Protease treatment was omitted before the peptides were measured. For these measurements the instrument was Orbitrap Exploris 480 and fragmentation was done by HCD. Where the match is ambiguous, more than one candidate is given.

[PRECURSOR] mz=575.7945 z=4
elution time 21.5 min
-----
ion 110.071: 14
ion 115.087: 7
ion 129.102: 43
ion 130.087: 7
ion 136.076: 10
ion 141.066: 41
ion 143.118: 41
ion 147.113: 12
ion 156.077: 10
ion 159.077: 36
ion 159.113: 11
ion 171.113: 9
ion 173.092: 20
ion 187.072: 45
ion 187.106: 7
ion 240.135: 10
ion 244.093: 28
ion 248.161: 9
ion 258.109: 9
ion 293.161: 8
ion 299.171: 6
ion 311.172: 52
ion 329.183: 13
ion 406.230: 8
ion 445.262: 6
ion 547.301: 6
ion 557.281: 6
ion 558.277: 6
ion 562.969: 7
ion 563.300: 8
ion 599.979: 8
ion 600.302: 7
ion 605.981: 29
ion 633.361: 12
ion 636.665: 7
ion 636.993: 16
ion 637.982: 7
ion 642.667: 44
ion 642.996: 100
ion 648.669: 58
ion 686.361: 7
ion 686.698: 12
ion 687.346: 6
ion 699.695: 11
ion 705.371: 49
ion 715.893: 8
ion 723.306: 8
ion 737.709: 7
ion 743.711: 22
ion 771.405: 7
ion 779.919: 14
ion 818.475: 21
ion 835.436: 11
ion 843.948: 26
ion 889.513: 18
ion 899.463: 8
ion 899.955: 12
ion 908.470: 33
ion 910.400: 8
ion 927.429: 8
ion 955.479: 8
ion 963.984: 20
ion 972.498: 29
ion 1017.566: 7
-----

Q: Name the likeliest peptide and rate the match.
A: ADGIQEQQRQEQAGKNLGTTK
Probability correct: 0.99

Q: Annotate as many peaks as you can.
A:
147.11  y1
248.16  y2
406.23  y4
633.36  y6
818.48  y8
889.51  y9
445.26  y9²⁺
1017.57  y10
715.89  y13²⁺
779.92  y14²⁺
843.95  y15²⁺
562.97  y15³⁺
908.47  y16²⁺
605.98  y16³⁺
972.50  y17²⁺
648.67  y17³⁺
686.36  y18³⁺
705.37  y19³⁺
743.71  y20³⁺
187.07  b2
244.09  b3
129.10  y1-H2O
130.09  y1-NH3
771.41  y14-NH3²⁺
835.44  y15-NH3²⁺
899.46  y16-H2O²⁺
899.96  y16-NH3²⁺
963.98  y17-NH3²⁺
159.08  a2
143.12  internal-GI-CO
171.11  internal-GI
258.11  internal-QE
299.17  internal-GIQ
563.30  y15³⁺+i
686.70  y18³⁺+i

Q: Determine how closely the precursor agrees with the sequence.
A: The calculated m/z comes out at 575.7952, for an error of -1.2 ppm.

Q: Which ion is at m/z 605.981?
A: That peak, m/z 605.981, is y16³⁺: the last 16 residues (EQQRQEQAGKNLGTTK), charge 3+.